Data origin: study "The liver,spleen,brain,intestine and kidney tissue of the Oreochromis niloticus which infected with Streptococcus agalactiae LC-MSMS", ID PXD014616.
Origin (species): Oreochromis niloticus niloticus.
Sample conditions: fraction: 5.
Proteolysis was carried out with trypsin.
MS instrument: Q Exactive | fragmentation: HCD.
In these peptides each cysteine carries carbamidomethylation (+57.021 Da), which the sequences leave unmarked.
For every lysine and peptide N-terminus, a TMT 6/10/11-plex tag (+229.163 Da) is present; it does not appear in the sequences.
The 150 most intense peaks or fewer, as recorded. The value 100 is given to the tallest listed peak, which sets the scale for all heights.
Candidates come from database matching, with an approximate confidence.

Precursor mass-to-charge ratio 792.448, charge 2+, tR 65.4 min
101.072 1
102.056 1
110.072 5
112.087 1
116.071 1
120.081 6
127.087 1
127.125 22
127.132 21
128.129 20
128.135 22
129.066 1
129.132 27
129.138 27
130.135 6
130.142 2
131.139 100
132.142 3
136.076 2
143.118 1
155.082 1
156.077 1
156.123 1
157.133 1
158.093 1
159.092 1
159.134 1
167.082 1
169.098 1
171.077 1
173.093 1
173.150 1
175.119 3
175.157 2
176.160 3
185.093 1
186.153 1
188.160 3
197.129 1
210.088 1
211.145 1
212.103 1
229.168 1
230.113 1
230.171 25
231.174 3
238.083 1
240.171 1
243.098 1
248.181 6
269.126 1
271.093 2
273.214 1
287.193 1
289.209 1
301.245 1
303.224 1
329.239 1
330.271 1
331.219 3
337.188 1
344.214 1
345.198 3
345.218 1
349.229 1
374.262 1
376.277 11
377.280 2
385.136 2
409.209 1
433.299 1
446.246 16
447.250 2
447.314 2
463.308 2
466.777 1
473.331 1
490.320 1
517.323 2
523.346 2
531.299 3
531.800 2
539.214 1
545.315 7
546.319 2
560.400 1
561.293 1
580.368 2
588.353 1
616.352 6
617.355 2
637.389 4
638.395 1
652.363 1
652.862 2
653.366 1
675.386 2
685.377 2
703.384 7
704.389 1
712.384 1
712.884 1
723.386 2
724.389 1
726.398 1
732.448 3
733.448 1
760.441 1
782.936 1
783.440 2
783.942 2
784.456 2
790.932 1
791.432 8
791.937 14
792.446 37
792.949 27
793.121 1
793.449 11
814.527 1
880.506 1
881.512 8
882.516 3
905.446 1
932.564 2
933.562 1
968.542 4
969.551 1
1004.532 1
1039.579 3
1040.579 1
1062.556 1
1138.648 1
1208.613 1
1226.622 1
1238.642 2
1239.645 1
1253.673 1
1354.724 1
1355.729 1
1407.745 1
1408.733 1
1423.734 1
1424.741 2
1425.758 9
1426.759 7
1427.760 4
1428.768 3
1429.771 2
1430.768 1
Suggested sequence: TDVASPFGGFK, secure, 99%
Calculated monoisotopic mass: 1582.8761 Da
Intensity explained: 75%
Bond coverage: 10 of 10
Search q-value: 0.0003
Protein: 10-formyltetrahydrofolate dehydrogenase (ALDH1L2, A0A669BW49)
Observed mass: 1582.881 Da
Fragment assignments: imm(F) (120.081); tag reporter (127.125); tag reporter (127.132); tag reporter (128.129); tag reporter (128.135); tag reporter (129.132); tag reporter (129.138); tag reporter (130.135); tag reporter (130.142); tag reporter (131.139); tag reporter iso1 (132.142); internal SP-H2O (167.082); internal SP (185.093); cleaved tag (230.171); cleaved tag iso1 (231.174); a1+ (303.224); b1+ (331.219); y1+ (376.277); y1+ iso1 (377.280); b2+ (446.246); b2+ iso1 (447.250); a3+ (517.323); y2+ (523.346); b3+ (545.315); b3+ iso1 (546.319); y3+ (580.368); a4+ (588.353); b4+ (616.352); b4+ iso1 (617.355); y4+ (637.389); y4+ iso1 (638.395); a5+ (675.386); b5-H2O+ (685.377); b5+ (703.384); b5+ iso1 (704.389); prec-H2O++ (783.440); prec-H2O++ iso1 (783.942); y5+ (784.456); prec++ (792.446); prec++ iso1 (792.949); prec++ iso2 (793.449); y6+ (881.512); y6+ iso1 (882.516); y7+ (968.542); y7+ iso1 (969.551); b8+ (1004.532); y8+ (1039.579); y8+ iso1 (1040.579); y9+ (1138.648); b10+ (1208.613); y10+ (1253.673)